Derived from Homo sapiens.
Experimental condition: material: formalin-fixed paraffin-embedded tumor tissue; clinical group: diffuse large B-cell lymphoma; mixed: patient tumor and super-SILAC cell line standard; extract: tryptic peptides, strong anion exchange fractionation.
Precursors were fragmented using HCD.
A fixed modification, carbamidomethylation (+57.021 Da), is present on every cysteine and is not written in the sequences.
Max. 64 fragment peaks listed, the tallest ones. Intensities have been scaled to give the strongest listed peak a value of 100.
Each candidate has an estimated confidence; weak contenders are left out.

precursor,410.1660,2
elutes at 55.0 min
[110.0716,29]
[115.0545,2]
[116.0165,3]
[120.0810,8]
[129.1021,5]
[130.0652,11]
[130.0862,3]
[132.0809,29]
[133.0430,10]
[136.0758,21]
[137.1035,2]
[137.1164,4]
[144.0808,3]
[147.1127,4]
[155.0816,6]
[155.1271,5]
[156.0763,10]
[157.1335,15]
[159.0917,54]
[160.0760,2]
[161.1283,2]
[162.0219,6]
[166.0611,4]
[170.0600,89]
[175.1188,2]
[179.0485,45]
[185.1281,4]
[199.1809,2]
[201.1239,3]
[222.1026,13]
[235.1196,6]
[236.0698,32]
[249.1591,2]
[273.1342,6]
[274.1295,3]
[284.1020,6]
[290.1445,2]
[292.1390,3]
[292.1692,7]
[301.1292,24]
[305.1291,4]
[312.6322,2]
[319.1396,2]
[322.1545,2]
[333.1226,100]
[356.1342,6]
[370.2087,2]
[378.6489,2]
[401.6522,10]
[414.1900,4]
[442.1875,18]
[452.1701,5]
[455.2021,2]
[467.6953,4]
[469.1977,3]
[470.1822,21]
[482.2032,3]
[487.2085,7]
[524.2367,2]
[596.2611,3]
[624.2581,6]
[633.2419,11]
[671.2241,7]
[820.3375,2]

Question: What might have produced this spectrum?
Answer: WYHPGC
Probability correct: 0.99

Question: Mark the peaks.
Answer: 333.1226 -> y3 | 159.0917 -> immonium W | 179.0485 -> y1 | 236.0698 -> y2 | 110.0716 -> immonium H | 301.1292 -> int YH | 136.0758 -> immonium Y | 470.1822 -> y4 | 633.2419 -> y5 | 401.6522 -> p-NH3++ | 133.0430 -> immonium C(cam) | 487.2085 -> b3 | 155.0816 -> int PG | 273.1342 -> int YH-CO | 235.1196 -> int HP | 452.1701 -> y4-H2O | 292.1390 -> int HPG | 469.1977 -> b3-H2O | 322.1545 -> a2 | 455.2021 -> int YHPG

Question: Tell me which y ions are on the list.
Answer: y1, y2, y3, y4 and y5.

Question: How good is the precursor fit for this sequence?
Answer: The deviation from the calculated m/z of 410.1658 is +0.6 ppm.

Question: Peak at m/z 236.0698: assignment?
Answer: That's y2 at m/z 236.0698, in other words the last 2 residues (GC), charge 1+.